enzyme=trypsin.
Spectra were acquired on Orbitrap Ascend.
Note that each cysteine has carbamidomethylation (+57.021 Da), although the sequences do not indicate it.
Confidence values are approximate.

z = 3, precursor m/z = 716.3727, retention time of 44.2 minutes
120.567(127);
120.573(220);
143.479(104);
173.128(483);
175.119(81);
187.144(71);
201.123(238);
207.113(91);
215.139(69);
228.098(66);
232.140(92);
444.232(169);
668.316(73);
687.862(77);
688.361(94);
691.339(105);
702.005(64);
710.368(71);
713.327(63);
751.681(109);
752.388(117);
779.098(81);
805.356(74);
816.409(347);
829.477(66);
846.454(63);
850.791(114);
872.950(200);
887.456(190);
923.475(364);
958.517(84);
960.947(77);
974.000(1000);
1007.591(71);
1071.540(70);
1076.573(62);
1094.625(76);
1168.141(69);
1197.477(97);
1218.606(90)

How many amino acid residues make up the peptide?
Residue count: 19.

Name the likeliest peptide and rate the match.
* TVTTLQERFPSPVETQSAR | firm

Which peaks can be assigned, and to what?
173.128 is a(2), 175.119 is y(1), 187.144 is internal-TL-28, 201.123 is b(2), 215.139 is internal-TL, 444.232 is y(8)^2, 687.862 is y(12)^2, 688.361 is y(12)^2 M+1, 691.339 is y(6), 710.368 is precursor-18^3, 816.409 is y(14)^2, 872.950 is y(15)^2, 887.456 is y(8), 923.475 is y(16)^2, 974.000 is y(17)^2, 1071.540 is y(10), 1076.573 is b(9), 1218.606 is y(11)

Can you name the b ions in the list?
b2 and b9.

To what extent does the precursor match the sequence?
The error is -2.6 ppm relative to the theoretical m/z of 716.3746.

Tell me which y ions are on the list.
y1, y6, y8, y10, y11, y12, y14, y15, y16 and y17.

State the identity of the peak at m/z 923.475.
At m/z 923.475 the ion is y(16)^2, which denotes the last 16 residues (TLQERFPSPVETQSAR), charge 2+.